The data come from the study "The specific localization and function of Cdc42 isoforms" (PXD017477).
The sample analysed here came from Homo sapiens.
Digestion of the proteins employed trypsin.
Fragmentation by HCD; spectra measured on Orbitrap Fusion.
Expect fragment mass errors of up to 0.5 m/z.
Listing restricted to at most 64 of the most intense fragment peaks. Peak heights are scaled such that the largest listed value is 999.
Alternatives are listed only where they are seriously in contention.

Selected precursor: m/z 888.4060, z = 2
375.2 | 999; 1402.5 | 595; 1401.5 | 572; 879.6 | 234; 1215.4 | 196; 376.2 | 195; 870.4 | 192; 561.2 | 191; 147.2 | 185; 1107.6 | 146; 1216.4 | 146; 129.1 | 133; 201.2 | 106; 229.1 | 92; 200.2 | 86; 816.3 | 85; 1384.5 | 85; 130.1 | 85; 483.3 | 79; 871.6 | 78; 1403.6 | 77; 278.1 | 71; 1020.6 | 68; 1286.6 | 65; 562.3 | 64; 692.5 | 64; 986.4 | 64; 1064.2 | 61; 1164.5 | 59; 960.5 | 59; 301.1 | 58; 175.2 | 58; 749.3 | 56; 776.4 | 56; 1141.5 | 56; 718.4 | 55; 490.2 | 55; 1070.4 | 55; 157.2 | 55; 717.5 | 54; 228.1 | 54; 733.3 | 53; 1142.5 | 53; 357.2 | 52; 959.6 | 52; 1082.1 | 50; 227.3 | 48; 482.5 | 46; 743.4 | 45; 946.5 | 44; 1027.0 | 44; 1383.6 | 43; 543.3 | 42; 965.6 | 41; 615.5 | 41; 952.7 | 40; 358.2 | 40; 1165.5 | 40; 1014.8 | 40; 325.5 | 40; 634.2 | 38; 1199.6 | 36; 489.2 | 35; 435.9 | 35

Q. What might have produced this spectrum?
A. RPASMGSEGLGGDADPMK (0.99)

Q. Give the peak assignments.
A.
| m/z | ion |
|---|---|
| 129.1 | a1 or y1-18 |
| 147.2 | y1 |
| 278.1 | y2 |
| 357.2 | y3-18 |
| 375.2 | y3 |
| 376.2 | y3+i |
| 490.2 | y4 |
| 561.2 | y5 |
| 562.3 | y5+i |
| 733.3 | y7 |
| 816.3 | b8 |
| 879.6 | precursor-18^2 |
| 960.5 | y10 |
| 986.4 | b10 |
| 1215.4 | b13 |
| 1286.6 | b14 |
| 1383.6 | b15-18 |
| 1384.5 | b15-17 |
| 1401.5 | b15 |
| 1402.5 | b15+i |

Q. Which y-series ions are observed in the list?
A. y1, y2, y3, y4, y5, y7 and y10.

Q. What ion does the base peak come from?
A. Identity of m/z 375.2: y3 - the last 3 residues (PMK), charge 1+.

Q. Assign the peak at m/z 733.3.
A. The m/z 733.3 peak is y7, meaning the last 7 residues (GDADPMK), charge 1+.

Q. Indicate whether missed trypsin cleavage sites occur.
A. Zero missed sites.